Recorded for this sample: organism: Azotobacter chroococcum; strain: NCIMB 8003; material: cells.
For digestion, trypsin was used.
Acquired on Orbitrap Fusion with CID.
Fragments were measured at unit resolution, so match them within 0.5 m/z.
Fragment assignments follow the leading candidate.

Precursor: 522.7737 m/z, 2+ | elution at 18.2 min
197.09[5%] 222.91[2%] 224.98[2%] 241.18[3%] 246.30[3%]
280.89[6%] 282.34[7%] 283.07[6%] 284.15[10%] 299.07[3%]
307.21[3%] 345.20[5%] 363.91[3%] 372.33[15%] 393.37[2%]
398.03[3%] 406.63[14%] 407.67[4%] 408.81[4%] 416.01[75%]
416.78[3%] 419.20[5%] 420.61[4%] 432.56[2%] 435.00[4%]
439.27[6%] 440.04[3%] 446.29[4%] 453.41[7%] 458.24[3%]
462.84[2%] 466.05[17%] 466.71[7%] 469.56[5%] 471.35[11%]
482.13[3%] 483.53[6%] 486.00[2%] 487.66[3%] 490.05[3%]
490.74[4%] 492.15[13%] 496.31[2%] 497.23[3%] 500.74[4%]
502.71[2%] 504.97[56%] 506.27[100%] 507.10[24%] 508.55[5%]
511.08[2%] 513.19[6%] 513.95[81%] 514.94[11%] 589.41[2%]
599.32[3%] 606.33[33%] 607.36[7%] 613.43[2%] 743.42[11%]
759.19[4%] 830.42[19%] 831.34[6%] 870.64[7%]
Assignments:
m/z 513.95: parent-H2O^2
m/z 416.01: y7^2
m/z 606.33: y5
m/z 830.42: y7
m/z 372.33: y6^2
m/z 406.63: y7-H2O^2
m/z 743.42: y6
m/z 284.15: b3-H2O
m/z 607.36: y5 M+1
m/z 831.34: y7 M+1
m/z 439.27: b4
m/z 197.09: b2-H2O
m/z 345.20: y3
m/z 446.29: y4
m/z 246.30: y2
m/z 599.32: b5
Candidates, best first:
1) LTSHC[Carbamidomethyl]TVAR: high, 99%
Mods: carbamidomethylation on C5
Precursor error: +14.0 ppm
Explained intensity: 43%
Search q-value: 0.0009
Precursor neutral mass: 1043.533 Da